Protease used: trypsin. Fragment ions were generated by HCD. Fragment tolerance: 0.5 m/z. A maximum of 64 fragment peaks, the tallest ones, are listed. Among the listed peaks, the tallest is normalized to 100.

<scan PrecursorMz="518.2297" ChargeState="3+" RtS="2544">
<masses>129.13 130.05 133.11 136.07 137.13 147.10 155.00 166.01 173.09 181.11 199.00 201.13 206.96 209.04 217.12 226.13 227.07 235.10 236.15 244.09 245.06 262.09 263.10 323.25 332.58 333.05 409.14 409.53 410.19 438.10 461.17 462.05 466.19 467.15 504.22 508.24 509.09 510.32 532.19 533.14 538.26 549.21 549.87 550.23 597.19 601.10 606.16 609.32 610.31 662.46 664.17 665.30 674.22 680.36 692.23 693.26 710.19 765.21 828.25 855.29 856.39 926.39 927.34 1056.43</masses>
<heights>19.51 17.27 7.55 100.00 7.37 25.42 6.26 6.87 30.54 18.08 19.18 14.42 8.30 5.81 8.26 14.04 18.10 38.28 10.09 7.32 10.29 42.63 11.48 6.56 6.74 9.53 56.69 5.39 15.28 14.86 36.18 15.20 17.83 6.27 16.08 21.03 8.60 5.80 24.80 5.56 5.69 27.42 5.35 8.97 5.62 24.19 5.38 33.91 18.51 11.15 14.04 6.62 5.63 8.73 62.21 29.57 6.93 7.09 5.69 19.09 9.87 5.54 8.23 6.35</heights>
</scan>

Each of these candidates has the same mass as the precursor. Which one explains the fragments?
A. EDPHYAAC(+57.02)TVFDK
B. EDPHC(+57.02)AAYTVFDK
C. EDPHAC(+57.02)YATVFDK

C = EDPHAC(+57.02)YATVFDK. b and y ions matched: 7 for A, 8 for B and 10 for C.

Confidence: secure, 99%
Fragment ions: {"136.07": "immonium Y", "692.23": "b6-H2O+", "409.14": "y3+", "262.09": "y2+", "461.17": "b4-H2O+", "609.32": "y5+", "693.26": "b6-H2O+ M+1", "147.10": "y1+", "532.19": "b5-H2O+", "508.24": "y4+", "129.13": "y1-H2O+", "855.29": "b7-H2O+", "227.07": "b2-H2O+", "462.05": "b4-H2O+ M+1", "245.06": "b2+", "856.39": "b7-H2O+ M+1", "680.36": "y6+", "509.09": "y4+ M+1", "217.12": "a2+", "244.09": "y2-H2O+", "710.19": "b6+", "1056.43": "y9-H2O+", "533.14": "b5-H2O+ M+1", "926.39": "b8-H2O+", "606.16": "y10++"}